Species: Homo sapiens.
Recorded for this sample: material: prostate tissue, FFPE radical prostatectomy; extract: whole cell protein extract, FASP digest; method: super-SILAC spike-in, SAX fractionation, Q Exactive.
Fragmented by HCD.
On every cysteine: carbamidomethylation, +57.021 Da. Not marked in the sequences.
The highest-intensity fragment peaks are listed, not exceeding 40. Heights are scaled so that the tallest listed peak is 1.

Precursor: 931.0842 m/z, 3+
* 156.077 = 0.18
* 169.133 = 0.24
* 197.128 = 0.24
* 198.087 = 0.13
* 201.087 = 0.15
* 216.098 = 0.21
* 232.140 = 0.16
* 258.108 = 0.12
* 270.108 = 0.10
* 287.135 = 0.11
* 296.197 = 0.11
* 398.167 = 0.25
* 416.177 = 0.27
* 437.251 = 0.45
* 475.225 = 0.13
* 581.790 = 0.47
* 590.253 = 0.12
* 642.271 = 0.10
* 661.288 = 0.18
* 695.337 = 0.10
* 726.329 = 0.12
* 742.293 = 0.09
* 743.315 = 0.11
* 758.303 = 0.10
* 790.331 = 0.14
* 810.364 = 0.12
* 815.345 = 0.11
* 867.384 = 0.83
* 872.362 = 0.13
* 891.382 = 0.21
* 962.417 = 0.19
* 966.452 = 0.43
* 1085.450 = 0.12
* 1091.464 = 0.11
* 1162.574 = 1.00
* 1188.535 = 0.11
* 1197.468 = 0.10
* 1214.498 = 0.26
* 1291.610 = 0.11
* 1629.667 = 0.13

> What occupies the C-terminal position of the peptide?
H, histidine.

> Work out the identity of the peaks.
156.077 -> y(1)+ +H; 437.251 -> y(4)+ +PAL; 695.337 -> y(6)+ +EE; 810.364 -> y(7)+ +D; 867.384 -> y(8)+ +G; 966.452 -> y(9)+ +V; 1162.574 -> y(11)+ +PV; 581.790 -> y(11)++; 1291.610 -> y(12)+ +E; 1188.535 -> y(23)++; 201.087 -> b(2)+ +EA; 416.177 -> b(4)+ +SQ; 642.271 -> b(6)+ +PE; 743.315 -> b(7)+ +T; 872.362 -> b(8)+ +E; 1629.667 -> b(16)+; 270.108 -> b(3)-H2O+; 398.167 -> b(4)-H2O+; 169.133 -> PV-CO internal; 197.128 -> PV internal; 198.087 -> SQ-H2O internal; 216.098 -> SQ internal; 258.108 -> QE internal; 287.135 -> ASQ internal; 296.197 -> PVV internal

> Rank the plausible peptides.
EASQPETEGGGNSQQEPVVGDEEPALH
Est. probability: 99%
Not ruled out: none close
Further peaks fit a co-eluting peptide: LLETPYHCEAGAATDAEATEADGADGR (3+), giving 232.140 -> y(2)+; 475.225 -> y(5)+; 590.253 -> y(6)+; 661.288 -> y(7)+; 790.331 -> y(8)+; 891.382 -> y(9)+; 962.417 -> y(10)+; 1091.464 -> y(11)+